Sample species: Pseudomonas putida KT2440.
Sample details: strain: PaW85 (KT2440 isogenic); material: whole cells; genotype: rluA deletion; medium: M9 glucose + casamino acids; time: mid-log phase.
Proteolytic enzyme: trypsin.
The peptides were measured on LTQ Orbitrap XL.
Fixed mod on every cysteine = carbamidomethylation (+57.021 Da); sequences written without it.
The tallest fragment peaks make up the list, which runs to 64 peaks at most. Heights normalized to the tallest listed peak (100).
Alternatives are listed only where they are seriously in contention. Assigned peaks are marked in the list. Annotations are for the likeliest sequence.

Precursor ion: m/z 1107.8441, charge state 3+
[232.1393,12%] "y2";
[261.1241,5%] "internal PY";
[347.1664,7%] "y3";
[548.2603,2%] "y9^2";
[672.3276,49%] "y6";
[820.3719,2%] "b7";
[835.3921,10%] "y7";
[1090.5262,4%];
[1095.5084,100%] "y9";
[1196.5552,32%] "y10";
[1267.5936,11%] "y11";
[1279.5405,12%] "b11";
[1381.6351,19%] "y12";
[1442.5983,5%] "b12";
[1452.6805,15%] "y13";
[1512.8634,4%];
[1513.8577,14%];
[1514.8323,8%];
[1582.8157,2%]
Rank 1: LVADEEYSEGWYVTQVANATPYYPLDDGR - 0.90
Mods: none; Chemical formula: C150H213N35O51; Monoisotopic mass: 3320.5150 Da; Intensity explained: 89%; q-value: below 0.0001; Source protein: Uncharacterized protein (PP_1246, Q88NG3); Precursor neutral mass: 3320.510 Da